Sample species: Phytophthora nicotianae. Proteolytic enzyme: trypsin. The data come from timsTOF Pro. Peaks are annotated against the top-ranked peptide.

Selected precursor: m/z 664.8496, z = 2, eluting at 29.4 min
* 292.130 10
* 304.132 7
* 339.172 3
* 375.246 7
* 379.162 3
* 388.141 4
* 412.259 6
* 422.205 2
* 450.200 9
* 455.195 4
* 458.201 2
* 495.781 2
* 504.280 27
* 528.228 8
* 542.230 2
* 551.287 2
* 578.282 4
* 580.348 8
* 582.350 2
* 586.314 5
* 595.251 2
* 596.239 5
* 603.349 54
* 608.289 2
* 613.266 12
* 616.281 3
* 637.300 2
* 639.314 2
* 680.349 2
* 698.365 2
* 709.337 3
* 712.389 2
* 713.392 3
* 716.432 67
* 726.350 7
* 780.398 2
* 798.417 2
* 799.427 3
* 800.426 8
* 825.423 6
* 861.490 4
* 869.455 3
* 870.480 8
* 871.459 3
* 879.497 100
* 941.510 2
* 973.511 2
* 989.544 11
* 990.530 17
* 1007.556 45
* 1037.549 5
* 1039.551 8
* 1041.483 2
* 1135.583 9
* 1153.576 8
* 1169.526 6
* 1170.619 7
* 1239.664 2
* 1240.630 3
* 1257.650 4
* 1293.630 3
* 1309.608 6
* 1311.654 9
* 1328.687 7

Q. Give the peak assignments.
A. 504.280 [y4] | 603.349 [y5] | 716.432 [y6] | 879.497 [y7] | 1007.556 [y8] | 1170.619 [y9] | 1257.650 [y10] | 450.200 [b4] | 613.266 [b5] | 726.350 [b6] | 825.423 [b7] | 861.490 [y7-H2O] | 989.544 [y8-H2O] | 990.530 [y8-NH3] | 1240.630 [y10-NH3] | 304.132 [b3-H2O] | 595.251 [b5-H2O] | 596.239 [b5-NH3] | 422.205 [a4] | 1328.687 [prec] | 292.130 [internal YQ] | 379.162 [internal SYQ] | 455.195 [internal YQY] | 542.230 [internal SYQY]

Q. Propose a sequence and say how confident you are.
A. {"ASYQYLVESIR": "near certain, 99%"}